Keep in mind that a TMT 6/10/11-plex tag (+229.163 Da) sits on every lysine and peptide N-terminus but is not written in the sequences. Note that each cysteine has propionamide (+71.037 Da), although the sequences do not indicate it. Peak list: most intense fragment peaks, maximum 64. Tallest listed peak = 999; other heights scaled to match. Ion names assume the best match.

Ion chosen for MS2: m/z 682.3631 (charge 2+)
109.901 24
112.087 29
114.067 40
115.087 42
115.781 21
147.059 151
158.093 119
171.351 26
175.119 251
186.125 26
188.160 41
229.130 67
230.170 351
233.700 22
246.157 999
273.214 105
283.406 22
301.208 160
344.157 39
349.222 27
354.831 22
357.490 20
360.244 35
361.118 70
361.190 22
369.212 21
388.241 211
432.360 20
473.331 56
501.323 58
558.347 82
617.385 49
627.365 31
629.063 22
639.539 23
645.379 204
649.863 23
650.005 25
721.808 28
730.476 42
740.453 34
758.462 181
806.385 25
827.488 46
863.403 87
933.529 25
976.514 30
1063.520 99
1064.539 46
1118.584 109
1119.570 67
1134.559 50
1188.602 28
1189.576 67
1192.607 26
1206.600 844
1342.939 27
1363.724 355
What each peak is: y1 175.119; y2 246.157; y7 806.385; y8 863.403; y10 1063.520; b1 301.208; b2 388.241; b3 501.323; b4 558.347; b5 645.379; b6 758.462; b9 1118.584; y1-NH3 158.093; y2-NH3 229.130; y3-NH3 344.157; b5-H2O 627.365; b6-H2O 740.453; a1 273.214; a2 360.244; a3 473.331; a5 617.385; p 1363.724; int CAD 361.118; Imm-R-NH3 112.087; whole tag 230.170
Proposed peptide: ASIGSLCADAR (very high, 99%)
Modified residues: only the fixed ones
Molecular formula: C53[13C]4H99N16[15N]O19S
Calculated monoisotopic mass: 1362.7128 Da
Intensity explained: 66%
Bond coverage: 8 of 10
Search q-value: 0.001
From protein: Myelin proteolipid protein (Plp1, P60202)
Position in protein: 195-205
Organism: Mus musculus
Cleavage: one end was not made by the enzyme
Residues whose order the peaks leave open: C7-D9

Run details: This one is from Mus musculus. Sample details: material: brain myelin; mixed conditions: wild type and FA2H knockout at 6, 13 and 17 months. The proteins underwent trypsin digestion. Acquired on LTQ Orbitrap Velos. Fragment m/z values are singly charged equivalents where a charge could be assigned, and as recorded otherwise.